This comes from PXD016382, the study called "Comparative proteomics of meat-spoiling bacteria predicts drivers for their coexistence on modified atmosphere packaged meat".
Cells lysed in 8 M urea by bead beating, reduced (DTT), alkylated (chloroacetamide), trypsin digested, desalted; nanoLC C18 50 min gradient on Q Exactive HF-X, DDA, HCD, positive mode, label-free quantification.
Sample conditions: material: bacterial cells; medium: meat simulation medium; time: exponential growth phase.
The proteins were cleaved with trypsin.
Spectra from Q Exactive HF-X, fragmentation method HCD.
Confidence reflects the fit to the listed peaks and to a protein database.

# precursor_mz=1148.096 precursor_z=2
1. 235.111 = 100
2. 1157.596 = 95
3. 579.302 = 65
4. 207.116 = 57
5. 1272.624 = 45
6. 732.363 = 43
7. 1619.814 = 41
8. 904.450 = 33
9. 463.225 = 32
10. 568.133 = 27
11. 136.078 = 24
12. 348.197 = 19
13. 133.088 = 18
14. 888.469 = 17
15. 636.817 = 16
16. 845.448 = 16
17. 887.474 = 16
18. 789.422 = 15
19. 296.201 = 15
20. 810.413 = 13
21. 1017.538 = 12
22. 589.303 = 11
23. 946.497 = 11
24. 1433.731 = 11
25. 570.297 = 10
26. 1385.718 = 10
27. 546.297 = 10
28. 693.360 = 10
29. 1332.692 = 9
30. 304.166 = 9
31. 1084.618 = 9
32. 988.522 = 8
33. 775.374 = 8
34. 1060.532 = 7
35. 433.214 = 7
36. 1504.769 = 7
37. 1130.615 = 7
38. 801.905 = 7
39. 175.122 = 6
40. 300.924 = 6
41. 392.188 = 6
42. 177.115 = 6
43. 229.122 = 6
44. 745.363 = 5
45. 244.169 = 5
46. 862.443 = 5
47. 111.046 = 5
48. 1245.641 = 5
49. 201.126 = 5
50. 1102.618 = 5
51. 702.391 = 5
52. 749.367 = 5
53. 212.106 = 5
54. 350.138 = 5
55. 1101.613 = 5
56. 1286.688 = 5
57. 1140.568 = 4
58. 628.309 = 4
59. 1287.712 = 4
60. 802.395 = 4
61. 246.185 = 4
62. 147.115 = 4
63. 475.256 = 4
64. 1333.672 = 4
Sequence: VTIYADQATSDLIN(deam)SINNDVK, firm
Mods: deamidation on N14
Formula: C98H159N25O38
Monoisotopic mass: 2294.1278 Da
Matched intensity: 18%
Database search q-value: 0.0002
Protein match: Isoleucine--tRNA ligase (ileS, A0A1D2JR27)
Protein positions: 829-849
Organism: Brochothrix thermosphacta
Measured neutral mass: 2294.177 Da
Residues the ladder does not order: V1-T2, I3-Q7, N18-D19
Assigned peaks: 136.078 (immonium Y), 147.115 (y1), 201.126 (b2), 246.185 (y2), 296.201 (b3-H2O), 475.256 (y4), 589.303 (y5), 702.391 (y6), 789.422 (y7), 862.443 (b8), 904.450 (y8), 1017.538 (y9), 1130.615 (y10), 1245.641 (y11), 1332.692 (y12), 1433.731 (y13), 1504.769 (y14)